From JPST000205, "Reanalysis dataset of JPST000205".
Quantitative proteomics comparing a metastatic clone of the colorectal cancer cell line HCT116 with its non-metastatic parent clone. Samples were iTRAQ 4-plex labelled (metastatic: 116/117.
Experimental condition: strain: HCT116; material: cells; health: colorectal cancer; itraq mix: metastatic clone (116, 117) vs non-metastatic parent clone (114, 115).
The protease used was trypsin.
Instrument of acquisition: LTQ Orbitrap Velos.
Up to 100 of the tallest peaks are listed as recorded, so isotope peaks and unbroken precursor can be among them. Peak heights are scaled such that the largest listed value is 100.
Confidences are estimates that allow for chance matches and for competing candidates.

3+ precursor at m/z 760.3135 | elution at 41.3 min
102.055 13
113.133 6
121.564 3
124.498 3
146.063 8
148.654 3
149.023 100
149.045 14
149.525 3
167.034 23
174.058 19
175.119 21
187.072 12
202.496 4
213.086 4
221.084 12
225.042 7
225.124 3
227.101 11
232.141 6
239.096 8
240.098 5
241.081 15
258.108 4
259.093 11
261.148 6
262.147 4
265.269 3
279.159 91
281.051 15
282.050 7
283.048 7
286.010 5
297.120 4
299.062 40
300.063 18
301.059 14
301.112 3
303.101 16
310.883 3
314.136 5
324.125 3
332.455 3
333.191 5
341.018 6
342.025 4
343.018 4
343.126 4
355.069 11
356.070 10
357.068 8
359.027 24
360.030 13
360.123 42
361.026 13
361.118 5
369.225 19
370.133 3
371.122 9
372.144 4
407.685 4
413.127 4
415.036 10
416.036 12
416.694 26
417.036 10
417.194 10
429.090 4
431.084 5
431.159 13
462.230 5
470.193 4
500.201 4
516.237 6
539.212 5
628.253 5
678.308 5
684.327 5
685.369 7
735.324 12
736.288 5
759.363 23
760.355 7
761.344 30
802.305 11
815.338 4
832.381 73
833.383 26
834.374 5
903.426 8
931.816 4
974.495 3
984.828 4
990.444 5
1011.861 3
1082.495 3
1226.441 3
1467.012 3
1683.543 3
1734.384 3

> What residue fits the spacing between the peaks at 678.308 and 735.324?
It works out to 57.016, which fits glycine (G) (residue mass 57.021).

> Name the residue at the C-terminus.
That is arginine (R).

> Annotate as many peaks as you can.
175.119 = y1+ | 333.191 = y3+ | 462.230 = y4+ | 678.308 = y6+ | 735.324 = y7+ | 832.381 = y8+ | 416.694 = y8++ | 903.426 = y9+ | 990.444 = y10+ | 174.058 = b1+ | 303.101 = b2+ | 360.123 = b3+ | 431.159 = b4+ | 802.305 = b8+ | 407.685 = y8-H2O++ | 146.063 = a1+ | 240.098 = int EGA-H2O | 258.108 = int EGA | 301.112 = int GEN | 314.136 = int PES | 500.201 = int PGSEE | 102.055 = imm. E | 417.194 = y8++ M+1 | 833.383 = y8+ M+1

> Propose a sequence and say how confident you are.
[+42.0106]-MEGAGENAPESSSSAPGSEESAR - secure

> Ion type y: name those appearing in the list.
y1, y3, y4, y6, y7, y8, y9 and y10.

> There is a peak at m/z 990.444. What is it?
The m/z 990.444 peak is y10+, meaning the last 10 residues (SAPGSEESAR), charge 1+.